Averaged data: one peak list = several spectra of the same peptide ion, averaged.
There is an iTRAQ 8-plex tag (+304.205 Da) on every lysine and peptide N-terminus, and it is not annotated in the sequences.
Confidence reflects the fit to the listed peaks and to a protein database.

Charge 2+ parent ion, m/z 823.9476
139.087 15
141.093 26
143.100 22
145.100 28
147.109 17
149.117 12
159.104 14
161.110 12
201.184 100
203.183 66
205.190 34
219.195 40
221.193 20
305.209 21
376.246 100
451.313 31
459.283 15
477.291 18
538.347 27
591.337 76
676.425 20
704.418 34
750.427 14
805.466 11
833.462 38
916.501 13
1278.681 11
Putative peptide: ATNLEM(ox)ESK
Conf.: 99%
Other possibilities: none close
Mods: oxidation on M6
Molecular formula: C55[13C]14H119N17[15N]2O24S
Calculated monoisotopic mass: 1645.8806 Da
Protein match: ATP synthase subunit beta, chloroplastic (atpB, P19366)
Protein positions: 487-495
Stretches of unproven order: M6-E7
Peak identities:
m/z 451.31: y1
m/z 538.35: y2
m/z 376.25: b1
m/z 477.29: b2
m/z 591.34: b3
m/z 704.42: b4
m/z 833.46: b5
m/z 750.43: y4-CH4SO
m/z 459.28: b2-H2O
m/z 916.50: b6-CH4SO
m/z 676.43: a4
m/z 805.47: a5
m/z 305.21: cleaved tag

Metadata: Sample species: Arabidopsis thaliana. Peptides were fragmented with HCD.